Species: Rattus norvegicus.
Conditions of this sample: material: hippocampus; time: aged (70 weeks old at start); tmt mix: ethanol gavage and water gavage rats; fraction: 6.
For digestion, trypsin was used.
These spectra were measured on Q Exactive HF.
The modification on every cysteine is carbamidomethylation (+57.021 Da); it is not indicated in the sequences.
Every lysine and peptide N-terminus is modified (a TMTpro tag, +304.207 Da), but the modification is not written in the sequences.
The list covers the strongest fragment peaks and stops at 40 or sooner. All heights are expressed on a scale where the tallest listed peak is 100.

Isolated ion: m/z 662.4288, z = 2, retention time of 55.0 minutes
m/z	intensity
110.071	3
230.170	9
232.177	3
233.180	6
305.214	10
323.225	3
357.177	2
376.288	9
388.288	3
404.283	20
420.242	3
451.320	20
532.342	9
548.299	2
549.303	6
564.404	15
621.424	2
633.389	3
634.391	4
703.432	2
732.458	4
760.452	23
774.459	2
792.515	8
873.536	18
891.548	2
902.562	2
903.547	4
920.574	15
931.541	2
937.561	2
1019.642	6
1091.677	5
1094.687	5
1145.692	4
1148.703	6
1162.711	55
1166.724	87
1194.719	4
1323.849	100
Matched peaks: y1 451.320; y3 621.424; b4 703.432; b5 774.459; b6 873.536; precursor 1323.849; whole tag 305.214
Peptide: GILDAVK, probability 50%; GELVAVK, probability 5%
More than one sequence is compatible with the scan.
Neutral mass: 1322.843 Da